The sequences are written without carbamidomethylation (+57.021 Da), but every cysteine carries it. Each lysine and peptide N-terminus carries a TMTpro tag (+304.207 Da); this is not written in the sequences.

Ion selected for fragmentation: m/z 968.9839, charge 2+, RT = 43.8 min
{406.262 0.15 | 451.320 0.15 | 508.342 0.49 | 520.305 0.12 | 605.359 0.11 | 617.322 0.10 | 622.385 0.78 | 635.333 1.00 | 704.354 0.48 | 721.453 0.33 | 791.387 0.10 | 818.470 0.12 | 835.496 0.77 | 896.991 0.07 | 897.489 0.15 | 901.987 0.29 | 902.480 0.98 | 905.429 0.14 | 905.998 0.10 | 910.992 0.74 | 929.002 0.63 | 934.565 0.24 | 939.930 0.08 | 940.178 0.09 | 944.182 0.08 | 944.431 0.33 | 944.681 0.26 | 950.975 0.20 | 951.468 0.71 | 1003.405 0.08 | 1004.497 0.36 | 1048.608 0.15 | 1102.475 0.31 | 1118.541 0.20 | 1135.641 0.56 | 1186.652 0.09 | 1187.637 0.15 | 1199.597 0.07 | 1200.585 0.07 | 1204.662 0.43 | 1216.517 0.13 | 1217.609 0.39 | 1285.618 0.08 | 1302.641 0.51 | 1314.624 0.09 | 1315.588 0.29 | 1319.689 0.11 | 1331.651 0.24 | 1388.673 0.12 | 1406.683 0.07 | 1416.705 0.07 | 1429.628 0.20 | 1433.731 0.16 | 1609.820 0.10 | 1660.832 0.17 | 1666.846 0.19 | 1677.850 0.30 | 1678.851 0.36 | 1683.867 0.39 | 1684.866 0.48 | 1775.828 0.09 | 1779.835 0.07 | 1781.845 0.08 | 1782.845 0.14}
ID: TNDS[Phospho]SNVNVNGK (confidence 0.75); or TNDSS[Phospho]NVNVNGK (confidence 0.25)
The site of the modification is ambiguous.
Taxon: Plasmodium falciparum | Measured neutral mass: 1935.953 Da
Peaks accounted for, taking the likeliest candidate: 451.320 [y1], 508.342 [y2], 622.385 [y3], 721.453 [y4], 835.496 [y5], 934.565 [y6], 1048.608 [y7], 1135.641 [y8], 1302.641 [y9], 406.262 [b1], 520.305 [b2], 635.333 [b3], 1003.405 [b6], 1102.475 [b7], 1216.517 [b8], 1315.588 [b9], 1429.628 [b10], 605.359 [y3-NH3], 818.470 [y5-NH3], 1204.662 [y9-H3PO4], 1285.618 [y9-NH3], 1319.689 [y10-H3PO4], 1433.731 [y11-H3PO4], 617.322 [b3-H2O], 704.354 [b4-H3PO4], 791.387 [b5-H3PO4], 905.429 [b6-H3PO4], 1004.497 [b7-H3PO4], 1118.541 [b8-H3PO4], 1217.609 [b9-H3PO4], 1331.651 [b10-H3PO4], 1388.673 [b11-H3PO4]

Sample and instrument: The sample material stems from Plasmodium falciparum 3D7. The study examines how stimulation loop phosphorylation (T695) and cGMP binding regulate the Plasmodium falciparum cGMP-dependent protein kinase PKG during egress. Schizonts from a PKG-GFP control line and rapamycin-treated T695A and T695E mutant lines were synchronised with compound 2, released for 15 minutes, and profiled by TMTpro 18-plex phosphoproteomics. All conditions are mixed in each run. Conditions of this sample: strain: 3D7; material: schizonts; treatment: compound 2 for 2 h then washout for 15 min; extract: phosphopeptides (SMOAC TiO2 and Fe-NTA), high pH reversed-phase fraction; tmt mix: PKG-GFP control, pkg T695A and pkg T695E lines (rapamycin treated), 3 biological x 2 technical replicates; fraction: 4. Protein digestion was performed with trypsin. Instrument and fragmentation method: Orbitrap Eclipse, CID.